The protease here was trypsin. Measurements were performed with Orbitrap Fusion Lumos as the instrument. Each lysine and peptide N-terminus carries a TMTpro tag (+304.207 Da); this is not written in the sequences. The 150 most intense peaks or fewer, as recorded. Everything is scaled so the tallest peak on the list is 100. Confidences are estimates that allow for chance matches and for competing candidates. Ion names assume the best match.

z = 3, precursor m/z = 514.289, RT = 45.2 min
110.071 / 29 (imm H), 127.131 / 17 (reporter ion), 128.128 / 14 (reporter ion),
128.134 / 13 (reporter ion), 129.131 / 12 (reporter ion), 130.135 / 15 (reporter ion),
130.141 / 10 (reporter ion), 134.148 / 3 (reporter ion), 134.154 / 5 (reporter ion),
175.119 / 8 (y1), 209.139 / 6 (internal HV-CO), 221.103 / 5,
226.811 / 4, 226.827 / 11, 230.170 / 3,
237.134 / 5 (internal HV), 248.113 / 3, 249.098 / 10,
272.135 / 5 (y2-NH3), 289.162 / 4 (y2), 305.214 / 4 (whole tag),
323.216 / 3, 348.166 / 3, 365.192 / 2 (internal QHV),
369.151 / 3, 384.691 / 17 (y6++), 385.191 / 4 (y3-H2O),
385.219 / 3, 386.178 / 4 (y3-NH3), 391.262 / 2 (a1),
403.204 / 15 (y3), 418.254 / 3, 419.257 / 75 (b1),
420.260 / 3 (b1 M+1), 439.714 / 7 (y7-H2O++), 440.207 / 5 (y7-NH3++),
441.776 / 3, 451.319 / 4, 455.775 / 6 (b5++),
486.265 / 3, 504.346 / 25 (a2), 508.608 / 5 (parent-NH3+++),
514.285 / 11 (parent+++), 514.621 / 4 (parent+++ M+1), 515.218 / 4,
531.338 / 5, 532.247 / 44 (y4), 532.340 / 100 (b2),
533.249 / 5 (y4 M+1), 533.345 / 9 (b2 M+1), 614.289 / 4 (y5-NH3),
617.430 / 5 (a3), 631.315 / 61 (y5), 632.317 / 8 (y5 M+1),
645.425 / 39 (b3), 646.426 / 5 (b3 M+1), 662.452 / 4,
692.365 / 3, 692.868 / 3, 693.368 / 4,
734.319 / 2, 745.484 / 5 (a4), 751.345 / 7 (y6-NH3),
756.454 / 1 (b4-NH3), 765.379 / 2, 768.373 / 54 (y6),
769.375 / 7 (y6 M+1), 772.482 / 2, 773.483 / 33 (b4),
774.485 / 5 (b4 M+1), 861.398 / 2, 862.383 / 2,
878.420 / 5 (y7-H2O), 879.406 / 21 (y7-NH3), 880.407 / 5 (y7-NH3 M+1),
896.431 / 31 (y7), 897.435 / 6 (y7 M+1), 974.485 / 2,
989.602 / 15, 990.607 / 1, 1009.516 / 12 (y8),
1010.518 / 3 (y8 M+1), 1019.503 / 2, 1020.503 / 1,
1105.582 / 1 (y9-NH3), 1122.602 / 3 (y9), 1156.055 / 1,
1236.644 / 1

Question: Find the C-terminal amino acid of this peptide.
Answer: The residue is arginine (R).

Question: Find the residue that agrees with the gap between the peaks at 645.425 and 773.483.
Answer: The spacing comes out at 128.058. That corresponds to glutamine (Q), residue mass 128.059.

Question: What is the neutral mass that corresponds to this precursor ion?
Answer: Using (m/z − 1.00728) × 3, the mass is 1539.845 Da.

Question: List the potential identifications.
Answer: NIIQHVENNR
Confidence: 99%
Other candidates: none

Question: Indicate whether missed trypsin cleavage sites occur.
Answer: Count: 0.

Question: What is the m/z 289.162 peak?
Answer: That peak, m/z 289.162, is y2: the last 2 residues (NR), charge 1+.